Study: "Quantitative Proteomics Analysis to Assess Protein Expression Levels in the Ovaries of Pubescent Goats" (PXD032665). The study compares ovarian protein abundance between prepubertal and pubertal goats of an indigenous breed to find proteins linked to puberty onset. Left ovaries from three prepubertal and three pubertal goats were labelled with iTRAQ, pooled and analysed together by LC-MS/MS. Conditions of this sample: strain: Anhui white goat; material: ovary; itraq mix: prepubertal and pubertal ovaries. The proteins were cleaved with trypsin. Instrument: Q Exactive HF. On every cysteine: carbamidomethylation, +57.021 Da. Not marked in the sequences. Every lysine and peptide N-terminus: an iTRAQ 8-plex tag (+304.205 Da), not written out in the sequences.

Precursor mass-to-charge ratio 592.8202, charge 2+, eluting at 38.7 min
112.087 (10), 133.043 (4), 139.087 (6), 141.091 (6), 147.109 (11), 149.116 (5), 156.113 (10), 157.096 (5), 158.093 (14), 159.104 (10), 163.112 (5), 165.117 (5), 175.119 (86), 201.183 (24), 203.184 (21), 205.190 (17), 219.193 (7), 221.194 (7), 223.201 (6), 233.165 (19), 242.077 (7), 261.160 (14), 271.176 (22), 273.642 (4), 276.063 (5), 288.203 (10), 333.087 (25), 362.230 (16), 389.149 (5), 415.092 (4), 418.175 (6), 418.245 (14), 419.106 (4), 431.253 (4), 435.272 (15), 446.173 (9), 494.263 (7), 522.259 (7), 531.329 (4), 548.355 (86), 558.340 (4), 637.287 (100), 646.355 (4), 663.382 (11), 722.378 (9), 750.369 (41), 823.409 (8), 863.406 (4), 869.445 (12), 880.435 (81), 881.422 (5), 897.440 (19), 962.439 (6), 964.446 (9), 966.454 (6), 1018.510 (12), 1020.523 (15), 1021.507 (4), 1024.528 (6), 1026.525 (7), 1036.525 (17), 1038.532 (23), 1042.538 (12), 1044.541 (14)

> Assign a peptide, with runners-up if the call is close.
GCDLFIR, probability 99%

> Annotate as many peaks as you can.
637.29 → b3
175.12 → y1
548.36 → y4
750.37 → b4
271.18 → y2-17
233.17 → int(LF-28)
897.44 → b5
362.23 → b1
435.27 → y3
261.16 → int(LF)
158.09 → y1-17
418.25 → y3-17
869.45 → a5
663.38 → y5
288.20 → y2
112.09 → imm(R-17)
722.38 → a4
823.41 → y6
522.26 → b2
494.26 → a2
276.06 → int(CD)
389.15 → int(CDL)
531.33 → y4-17
646.36 → y5-17
133.04 → imm(C(cam))

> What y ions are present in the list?
y1, y2, y3, y4, y5 and y6.